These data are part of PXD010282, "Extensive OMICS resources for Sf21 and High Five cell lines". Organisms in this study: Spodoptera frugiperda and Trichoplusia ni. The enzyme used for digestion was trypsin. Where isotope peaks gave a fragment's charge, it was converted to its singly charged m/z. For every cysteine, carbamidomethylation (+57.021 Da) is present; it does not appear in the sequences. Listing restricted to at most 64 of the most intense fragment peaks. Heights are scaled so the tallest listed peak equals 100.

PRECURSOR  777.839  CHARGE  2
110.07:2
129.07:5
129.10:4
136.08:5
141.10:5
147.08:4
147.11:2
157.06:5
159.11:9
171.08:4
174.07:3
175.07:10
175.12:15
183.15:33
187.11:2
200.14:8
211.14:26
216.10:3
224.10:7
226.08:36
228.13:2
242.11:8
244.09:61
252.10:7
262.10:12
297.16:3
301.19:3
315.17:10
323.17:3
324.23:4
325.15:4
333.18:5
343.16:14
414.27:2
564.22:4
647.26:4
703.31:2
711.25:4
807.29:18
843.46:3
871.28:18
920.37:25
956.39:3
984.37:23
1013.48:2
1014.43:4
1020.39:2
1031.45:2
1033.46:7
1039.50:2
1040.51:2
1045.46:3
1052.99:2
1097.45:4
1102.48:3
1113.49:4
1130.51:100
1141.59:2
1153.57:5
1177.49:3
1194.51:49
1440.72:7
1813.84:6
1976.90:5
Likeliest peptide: SSSVPIICM(+15.99)CNDR, probability 99%
Theoretical neutral mass: 1553.6636 Da | Cleavages seen: 9 of 12 | Measured neutral mass: 1553.663 Da
Peak labels: 147.08 [a2]; 157.06 [b2-18]; 175.07 [b2]; 175.12 [y1]; 244.09 [b3-18]; 262.10 [b3]; 324.23 [internal PII]; 343.16 [b4-18]; 564.22 [y4]; 647.26 [y5-64]; 711.25 [y5]; 807.29 [y6-64]; 871.28 [y6]; 920.37 [y7-64]; 984.37 [y7]; 1033.46 [y8-64]; 1097.45 [y8]; 1130.51 [y9-64]; 1177.49 [y9-17]; 1194.51 [y9]